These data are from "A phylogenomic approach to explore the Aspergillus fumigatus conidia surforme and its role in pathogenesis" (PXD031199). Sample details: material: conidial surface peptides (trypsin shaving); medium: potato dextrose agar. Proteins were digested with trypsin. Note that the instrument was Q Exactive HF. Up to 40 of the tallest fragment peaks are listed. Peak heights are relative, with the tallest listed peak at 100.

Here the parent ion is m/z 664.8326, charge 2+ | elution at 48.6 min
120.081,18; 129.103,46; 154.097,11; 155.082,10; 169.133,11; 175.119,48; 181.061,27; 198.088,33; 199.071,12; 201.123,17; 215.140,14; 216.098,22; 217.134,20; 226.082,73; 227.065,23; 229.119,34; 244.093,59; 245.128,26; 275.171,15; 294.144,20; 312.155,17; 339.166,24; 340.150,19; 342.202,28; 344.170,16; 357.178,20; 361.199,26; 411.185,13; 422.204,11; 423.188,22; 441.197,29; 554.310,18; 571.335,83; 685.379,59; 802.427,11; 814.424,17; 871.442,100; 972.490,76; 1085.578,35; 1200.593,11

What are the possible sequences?
#1 QDLTGENPLWR 0.99

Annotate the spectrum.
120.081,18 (?); 129.103,46 (?); 154.097,11 (?); 155.082,10 (?); 169.133,11 (?); 175.119,48 (y1); 181.061,27 (?); 198.088,33 (?); 199.071,12 (?); 201.123,17 (internal-DL-CO); 215.140,14 (internal-LT); 216.098,22 (a2); 217.134,20 (?); 226.082,73 (b2-H2O); 227.065,23 (b2-NH3); 229.119,34 (internal-DL); 244.093,59 (b2); 245.128,26 (?); 275.171,15 (?); 294.144,20 (?); 312.155,17 (?); 339.166,24 (b3-H2O); 340.150,19 (b3-NH3); 342.202,28 (?); 344.170,16 (y2-NH3); 357.178,20 (b3); 361.199,26 (y2); 411.185,13 (?); 422.204,11 (?); 423.188,22 (?); 441.197,29 (b4-NH3); 554.310,18 (y4-NH3); 571.335,83 (y4); 685.379,59 (y5); 802.427,11 (?); 814.424,17 (y6); 871.442,100 (y7); 972.490,76 (y8); 1085.578,35 (y9); 1200.593,11 (y10)

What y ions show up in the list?
y1, y2, y4, y5, y6, y7, y8, y9 and y10.

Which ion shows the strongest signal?
Peak at m/z 871.442, assigned y7: the last 7 residues (GENPLWR), charge 1+.

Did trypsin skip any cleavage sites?
The peptide contains none.

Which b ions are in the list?
b2 and b3.